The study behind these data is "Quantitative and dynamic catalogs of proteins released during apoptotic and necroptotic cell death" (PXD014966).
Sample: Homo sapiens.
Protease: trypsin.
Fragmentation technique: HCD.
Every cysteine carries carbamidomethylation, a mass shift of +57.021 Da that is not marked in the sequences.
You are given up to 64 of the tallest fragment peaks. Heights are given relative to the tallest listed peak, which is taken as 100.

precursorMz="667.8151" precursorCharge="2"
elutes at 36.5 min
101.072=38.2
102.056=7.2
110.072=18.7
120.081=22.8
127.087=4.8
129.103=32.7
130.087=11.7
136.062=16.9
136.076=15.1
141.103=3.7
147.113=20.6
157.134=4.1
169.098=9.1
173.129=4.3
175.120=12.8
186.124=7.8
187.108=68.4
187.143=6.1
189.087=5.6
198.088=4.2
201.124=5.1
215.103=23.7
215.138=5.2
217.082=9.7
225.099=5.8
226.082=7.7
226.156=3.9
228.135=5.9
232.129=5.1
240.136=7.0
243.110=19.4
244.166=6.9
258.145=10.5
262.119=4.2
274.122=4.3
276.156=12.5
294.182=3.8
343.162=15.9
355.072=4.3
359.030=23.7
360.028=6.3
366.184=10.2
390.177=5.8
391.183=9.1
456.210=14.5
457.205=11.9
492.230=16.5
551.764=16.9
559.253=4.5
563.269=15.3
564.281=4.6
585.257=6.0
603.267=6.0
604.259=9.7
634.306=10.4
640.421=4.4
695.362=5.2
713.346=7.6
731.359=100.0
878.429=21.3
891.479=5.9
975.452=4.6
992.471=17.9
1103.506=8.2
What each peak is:
  147.113 y1
  276.156 y2
  391.183 y3
  492.230 y4
  563.269 y5
  634.306 y6
  731.359 y7
  366.184 y7²⁺
  878.429 y8
  992.471 y9
  215.103 b2
  343.162 b3
  457.205 b4
  129.103 y1-H2O
  130.087 y1-NH3
  258.145 y2-H2O
  713.346 y7-H2O
  975.452 y9-NH3
  1103.506 y10-NH3
  551.764 y10-H2O²⁺
  187.108 a2
  141.103 internal PA-CO
  169.098 internal PA
  189.087 internal TD-CO
  217.082 internal TD
  228.135 internal VQ
  240.136 internal PAA
  243.110 internal QN
  262.119 internal NF
  390.177 internal QNF
  456.210 internal PAATD
  585.257 internal PAATDE
  101.072 Imm-Q
  102.056 Imm-E
  120.081 Imm-F
Leading candidate: DVQNFPAATDEK
Match probability: 99%
Modifications: none
Chemical formula: C57H87N15O22
Error: +0.5 ppm
Matched intensity: 74%
Backbone bonds with an ion: 10 of 11
From protein: Protein diaphanous homolog 1 (DIAPH1, O60610)